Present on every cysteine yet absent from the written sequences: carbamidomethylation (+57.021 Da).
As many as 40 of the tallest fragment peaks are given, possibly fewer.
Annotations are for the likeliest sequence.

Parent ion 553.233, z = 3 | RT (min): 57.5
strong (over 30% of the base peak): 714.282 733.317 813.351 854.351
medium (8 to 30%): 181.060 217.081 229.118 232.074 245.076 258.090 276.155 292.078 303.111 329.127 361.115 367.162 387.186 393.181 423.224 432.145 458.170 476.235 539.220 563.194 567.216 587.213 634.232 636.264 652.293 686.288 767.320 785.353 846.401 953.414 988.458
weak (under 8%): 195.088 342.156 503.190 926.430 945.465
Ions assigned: 276.155: y2, 292.078: b2, 303.111: CAA internal, 423.224: y3, 563.194: b5, 634.232: b6, 652.293: y5, 767.320: y6, 854.351: y7, 953.414: y8
Putative peptide: MCAAEAAVSDDNFEK - very high, 99%
Mods: only the fixed ones | Share of listed intensity explained: 22% | Bond coverage: 9 of 14 | Protein match: Albumin 2 (alb2, Q03156) | Protein positions: 413-427 | Observed mass: 1656.677 Da
Apparently also in the isolation window: DEQGHFVLPCAEEK, charge 3, m/z 553.59; its peaks: 245.076: b2, 476.235: y4, 567.216: b5, 636.264: y5, 714.282: b6, 733.317: y6, 813.351: b7, 846.401: y7, 926.430: b8, 945.465: y8

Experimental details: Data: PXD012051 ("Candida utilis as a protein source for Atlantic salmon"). Source species: Salmo salar. The proteins underwent trypsin digestion. The experiment used Q Exactive as its mass spectrometer.